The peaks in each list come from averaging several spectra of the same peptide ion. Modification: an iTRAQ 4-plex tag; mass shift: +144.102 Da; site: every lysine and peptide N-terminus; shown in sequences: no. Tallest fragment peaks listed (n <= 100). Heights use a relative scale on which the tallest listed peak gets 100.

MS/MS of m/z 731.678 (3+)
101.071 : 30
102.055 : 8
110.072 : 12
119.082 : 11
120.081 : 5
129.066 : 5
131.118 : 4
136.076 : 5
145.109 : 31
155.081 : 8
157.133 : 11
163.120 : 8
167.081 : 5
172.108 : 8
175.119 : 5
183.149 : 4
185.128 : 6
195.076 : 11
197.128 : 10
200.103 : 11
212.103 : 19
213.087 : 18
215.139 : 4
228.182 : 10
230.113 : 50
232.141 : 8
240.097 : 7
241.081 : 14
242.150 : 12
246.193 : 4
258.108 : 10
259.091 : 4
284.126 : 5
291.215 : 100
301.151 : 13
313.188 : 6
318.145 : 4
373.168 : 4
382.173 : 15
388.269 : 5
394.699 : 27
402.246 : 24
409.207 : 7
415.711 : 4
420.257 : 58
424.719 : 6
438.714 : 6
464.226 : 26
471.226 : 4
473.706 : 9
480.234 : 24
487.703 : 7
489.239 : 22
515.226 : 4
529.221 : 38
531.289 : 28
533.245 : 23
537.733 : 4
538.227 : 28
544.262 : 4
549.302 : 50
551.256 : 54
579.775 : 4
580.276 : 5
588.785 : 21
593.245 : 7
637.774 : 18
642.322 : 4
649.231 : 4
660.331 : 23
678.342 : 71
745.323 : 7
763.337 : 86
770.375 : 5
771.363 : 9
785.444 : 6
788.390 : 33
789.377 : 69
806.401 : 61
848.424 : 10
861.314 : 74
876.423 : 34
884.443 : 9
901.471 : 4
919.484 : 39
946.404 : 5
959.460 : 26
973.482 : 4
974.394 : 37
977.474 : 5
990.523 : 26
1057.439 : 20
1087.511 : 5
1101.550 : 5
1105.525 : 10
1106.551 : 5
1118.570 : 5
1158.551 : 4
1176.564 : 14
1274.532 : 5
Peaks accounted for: y1 at 291.215 | y2 at 420.257 | y3 at 549.302 | y4 at 678.342 | y5 at 806.401 | y6 at 919.484 | y7 at 990.523 | y8 at 1118.570 | b1 at 232.141 | b4 at 649.231 | b6 at 861.314 | b7 at 974.394 | b10 at 1274.532 | y2-H2O at 402.246 | y3-H2O at 531.289 | y4-H2O at 660.331 | y5-H2O at 788.390 | y5-NH3 at 789.377 | y5-H2O²⁺ at 394.699 | y6-H2O at 901.471 | y8-NH3 at 1101.550 | b3-H3PO4 at 464.226 | b4-H3PO4 at 551.256 | b6-H3PO4 at 763.337 | b7-H3PO4 at 876.423 | b8-H3PO4 at 977.474 | b8-H2O at 1057.439 | b9-H3PO4 at 1105.525 | b10-H3PO4 at 1176.564 | a7 at 946.404 | AL-CO internal at 157.133 | QA-CO internal at 172.108 | AL internal at 185.128 | IT-H2O internal at 197.128 | QA internal at 200.103 | TQ-H2O internal at 212.103 | PD internal at 213.087 | IT internal at 215.139 | TQ internal at 230.113 | QE-H2O internal at 240.097 | EE-H2O internal at 241.081 | LQ internal at 242.150 | QE internal at 258.108 | EE internal at 259.091 | TQA internal at 301.151 | QAL internal at 313.188 | immonium Q at 101.071 | immonium E at 102.055 | immonium Y at 136.076 | cleaved tag at 145.109
Call: SYS(+79.97)SPDITQALQEEEK, uncertain or SYSS(+79.97)PDITQALQEEEK, uncertain or S(+79.97)YSSPDITQALQEEEK, outside chance
The fragments leave the site open.

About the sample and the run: Species sampled: Mus musculus. Tandem mass spectra were obtained by HCD.